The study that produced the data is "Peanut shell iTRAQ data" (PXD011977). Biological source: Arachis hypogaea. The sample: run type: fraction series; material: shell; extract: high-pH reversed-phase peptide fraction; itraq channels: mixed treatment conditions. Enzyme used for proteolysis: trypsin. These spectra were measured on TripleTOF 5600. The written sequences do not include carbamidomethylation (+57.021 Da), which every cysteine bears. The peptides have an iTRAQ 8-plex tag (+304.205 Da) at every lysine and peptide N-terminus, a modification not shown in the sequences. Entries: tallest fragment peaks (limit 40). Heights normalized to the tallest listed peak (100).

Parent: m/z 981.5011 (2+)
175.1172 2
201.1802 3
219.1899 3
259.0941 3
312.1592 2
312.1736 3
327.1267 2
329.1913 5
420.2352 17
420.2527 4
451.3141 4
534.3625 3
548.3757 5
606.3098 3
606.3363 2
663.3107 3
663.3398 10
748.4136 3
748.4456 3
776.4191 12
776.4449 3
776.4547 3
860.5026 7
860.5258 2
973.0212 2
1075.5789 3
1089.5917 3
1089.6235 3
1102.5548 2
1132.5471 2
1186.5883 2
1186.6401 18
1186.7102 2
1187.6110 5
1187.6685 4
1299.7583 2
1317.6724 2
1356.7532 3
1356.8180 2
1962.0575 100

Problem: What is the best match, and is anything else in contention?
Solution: DWGIPNDLFGTLPGR (firm)

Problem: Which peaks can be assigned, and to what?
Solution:
175.1172 y1
329.1913 y3
860.5026 y8
1186.6401 y11
1356.7532 y13
420.2352 b1
606.3098 b2
663.3398 b3
776.4191 b4
1102.5548 b7
973.0212 precursor-NH3^2
327.1267 internal-PND